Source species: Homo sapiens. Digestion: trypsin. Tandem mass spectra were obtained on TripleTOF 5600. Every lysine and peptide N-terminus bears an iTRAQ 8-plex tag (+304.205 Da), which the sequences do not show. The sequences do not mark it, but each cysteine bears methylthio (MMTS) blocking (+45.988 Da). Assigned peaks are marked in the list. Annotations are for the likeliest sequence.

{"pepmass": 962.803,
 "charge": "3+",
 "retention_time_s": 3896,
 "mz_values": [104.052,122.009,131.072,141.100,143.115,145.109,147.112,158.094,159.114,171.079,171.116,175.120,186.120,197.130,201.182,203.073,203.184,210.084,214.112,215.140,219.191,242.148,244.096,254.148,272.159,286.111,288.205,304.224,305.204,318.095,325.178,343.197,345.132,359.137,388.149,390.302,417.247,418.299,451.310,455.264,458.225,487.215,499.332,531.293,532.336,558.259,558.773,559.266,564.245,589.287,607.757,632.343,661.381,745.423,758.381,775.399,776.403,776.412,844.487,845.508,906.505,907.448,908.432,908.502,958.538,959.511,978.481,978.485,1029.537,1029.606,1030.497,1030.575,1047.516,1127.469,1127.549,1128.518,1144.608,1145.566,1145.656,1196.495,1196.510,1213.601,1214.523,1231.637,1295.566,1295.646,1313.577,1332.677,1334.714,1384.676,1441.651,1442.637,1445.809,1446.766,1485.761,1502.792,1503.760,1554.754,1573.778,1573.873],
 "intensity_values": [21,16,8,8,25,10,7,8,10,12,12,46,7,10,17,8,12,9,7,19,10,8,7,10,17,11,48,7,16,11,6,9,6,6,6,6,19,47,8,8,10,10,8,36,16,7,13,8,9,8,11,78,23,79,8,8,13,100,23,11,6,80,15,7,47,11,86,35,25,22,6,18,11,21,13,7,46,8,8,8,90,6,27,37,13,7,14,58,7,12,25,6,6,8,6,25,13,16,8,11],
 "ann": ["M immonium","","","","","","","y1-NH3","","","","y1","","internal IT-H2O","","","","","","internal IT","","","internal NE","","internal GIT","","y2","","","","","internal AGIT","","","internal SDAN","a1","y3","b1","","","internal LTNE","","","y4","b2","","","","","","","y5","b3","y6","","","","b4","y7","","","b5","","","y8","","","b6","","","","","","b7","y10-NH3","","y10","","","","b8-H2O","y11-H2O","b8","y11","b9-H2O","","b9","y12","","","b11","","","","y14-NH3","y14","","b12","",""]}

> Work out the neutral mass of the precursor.
From (m/z − 1.00728) × 3 we get 2885.387 Da.

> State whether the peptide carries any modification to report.
None to report.

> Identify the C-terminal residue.
The residue is arginine (R).

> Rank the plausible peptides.
1. LNEDMACSVAGITSDANVLTNELR, probability 0.99

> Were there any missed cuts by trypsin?
None were missed.

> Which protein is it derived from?
Proteasome subunit alpha type-4 (PSMA4, P25789), residues 68 to 91.

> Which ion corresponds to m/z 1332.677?
m/z 1332.677, ion y12, the last 12 residues (TSDANVLTNELR), charge 1+.

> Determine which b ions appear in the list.
b1, b2, b3, b4, b5, b6, b7, b8, b9, b11 and b12.